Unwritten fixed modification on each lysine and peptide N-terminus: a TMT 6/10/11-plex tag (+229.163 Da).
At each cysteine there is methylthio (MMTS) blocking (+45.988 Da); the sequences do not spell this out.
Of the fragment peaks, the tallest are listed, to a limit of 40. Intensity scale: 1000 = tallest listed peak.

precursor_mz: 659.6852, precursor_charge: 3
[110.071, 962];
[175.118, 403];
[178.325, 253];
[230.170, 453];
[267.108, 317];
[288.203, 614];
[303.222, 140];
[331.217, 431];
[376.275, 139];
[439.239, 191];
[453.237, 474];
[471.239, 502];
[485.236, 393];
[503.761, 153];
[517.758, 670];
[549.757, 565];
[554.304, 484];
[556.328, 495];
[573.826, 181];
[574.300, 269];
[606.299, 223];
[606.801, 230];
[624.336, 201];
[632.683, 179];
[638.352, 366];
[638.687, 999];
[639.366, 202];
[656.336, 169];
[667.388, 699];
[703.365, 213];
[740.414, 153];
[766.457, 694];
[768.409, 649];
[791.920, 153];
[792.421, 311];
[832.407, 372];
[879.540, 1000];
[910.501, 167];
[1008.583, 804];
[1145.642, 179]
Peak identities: 175.118 (y1) | 288.203 (y2) | 554.304 (y4) | 667.388 (y5) | 766.457 (y6) | 879.540 (y7) | 1008.583 (y8) | 1145.642 (y9) | 331.217 (b1) | 556.328 (b4) | 703.365 (b5) | 832.407 (b6) | 485.236 (b7(2+)) | 549.757 (b8(2+)) | 606.299 (b9(2+)) | 639.366 (b5-CH4SO) | 768.409 (b6-CH4SO) | 303.222 (a1) | 638.352 (precursor-CH4SO(3+)) | 267.108 (int(EH)) | 110.071 (imm(H)) | 230.170 (whole tag) | 606.801 (b9(2+) isotope)
Peptide call: TPGAM[+15.9949]EHELVLHQ[+0.9840]LR (0.98)
Molecular formula: C83[13C]4H142N23[15N]O26S
Calculated mass: 1976.0352 Da
Cleavages seen: 11 of 14

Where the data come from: The sample was prepared from Mus musculus. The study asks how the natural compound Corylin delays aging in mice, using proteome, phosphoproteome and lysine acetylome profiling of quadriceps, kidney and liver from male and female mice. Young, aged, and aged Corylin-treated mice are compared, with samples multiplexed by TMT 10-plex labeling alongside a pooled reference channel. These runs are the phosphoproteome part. The sample: strain: C57BL/6J; material: quadriceps muscle; extract: TiO2 phosphopeptide enrichment (acetyl-lysine flow-through); sex: female; mixed groups: young, aged, aged + Corylin, pooled reference. Proteins were proteolysed with trypsin. Data were collected on Orbitrap Fusion Lumos.